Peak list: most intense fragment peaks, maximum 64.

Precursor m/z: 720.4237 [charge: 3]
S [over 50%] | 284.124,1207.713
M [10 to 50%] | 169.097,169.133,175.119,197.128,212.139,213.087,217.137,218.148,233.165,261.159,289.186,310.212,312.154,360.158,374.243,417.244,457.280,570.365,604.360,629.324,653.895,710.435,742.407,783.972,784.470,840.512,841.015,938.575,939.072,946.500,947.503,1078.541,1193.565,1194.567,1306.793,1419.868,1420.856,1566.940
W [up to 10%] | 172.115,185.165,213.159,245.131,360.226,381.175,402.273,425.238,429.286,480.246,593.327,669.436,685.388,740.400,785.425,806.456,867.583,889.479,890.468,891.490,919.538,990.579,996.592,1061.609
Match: PADPVLFLVPQDRPLVIAAK, 99%
PTMs: none | Theoretical neutral mass: 2158.2514 Da | Explained intensity: 57% | Bonds covered: 12 of 19 | Protein's organism: Ruegeria pomeroyi | Stretches of unproven order: P1-A2, P10-D12, R13-V16, A19-K20
Labelled peaks: 169.097 b2, 218.148 y2, 284.124 b3, 289.186 y3, 310.212 int. PVL, 312.154 int. DPV, 360.226 int. VLF, 374.243 int. LFL, 381.175 b4, 402.273 y4, 425.238 int. DPVL, 457.280 int. PVLF, 480.246 b5, 570.365 int. PVLFL, 593.327 b6, 604.360 y11^2+, 653.895 y12^2+, 669.436 int. PVLFLV, 710.435 y13^2+, 740.400 b7, 783.972 y14^2+, 784.470 y14^2+ 13C, 840.512 y15^2+, 841.015 y15^2+ 13C, 867.583 y8, 938.575 y17^2+, 939.072 y17^2+ 13C, 1207.713 y11, 1306.793 y12, 1419.868 y13, 1566.940 y14

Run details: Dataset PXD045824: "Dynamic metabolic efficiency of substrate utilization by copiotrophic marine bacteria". Species listed for the study: Alteromonas macleodii and Ruegeria pomeroyi DSS-3. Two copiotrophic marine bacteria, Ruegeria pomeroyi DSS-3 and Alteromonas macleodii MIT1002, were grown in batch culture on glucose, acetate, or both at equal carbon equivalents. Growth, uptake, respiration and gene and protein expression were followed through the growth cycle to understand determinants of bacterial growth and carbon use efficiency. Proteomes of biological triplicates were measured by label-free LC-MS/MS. Sample conditions: strain: DSS-3; material: cells; medium: acetate. Protein cleavage by trypsin. The instrument in this experiment was Orbitrap Fusion.